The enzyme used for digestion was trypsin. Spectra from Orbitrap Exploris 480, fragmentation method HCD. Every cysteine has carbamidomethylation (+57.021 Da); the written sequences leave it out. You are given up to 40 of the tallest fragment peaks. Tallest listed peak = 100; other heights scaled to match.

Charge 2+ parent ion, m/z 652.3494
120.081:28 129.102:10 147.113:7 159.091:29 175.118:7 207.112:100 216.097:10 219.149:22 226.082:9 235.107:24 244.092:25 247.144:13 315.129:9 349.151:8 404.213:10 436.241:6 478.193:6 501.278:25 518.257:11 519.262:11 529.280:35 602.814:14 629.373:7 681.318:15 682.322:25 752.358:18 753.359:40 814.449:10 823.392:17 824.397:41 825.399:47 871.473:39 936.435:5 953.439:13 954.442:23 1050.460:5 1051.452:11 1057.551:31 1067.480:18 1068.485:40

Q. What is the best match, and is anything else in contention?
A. VFWGGQKPTQR - firm, 99%

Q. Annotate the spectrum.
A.
m/z 120.081: immonium F
m/z 159.091: immonium W
m/z 175.118: y1
m/z 219.149: a2
m/z 247.144: b2
m/z 436.241: y8++
m/z 501.278: y4
m/z 529.280: y9++
m/z 602.814: y10++
m/z 629.373: y5
m/z 814.449: y7
m/z 871.473: y8
m/z 1057.551: y9
Looks chimeric with: SFNEAAYNGAEK/2 at m/z 650.79, with y1 147.113, b2 235.107, b3 349.151, y4 404.213, b4 478.193, y5 518.257, y6 681.318, y7 752.358, y8 823.392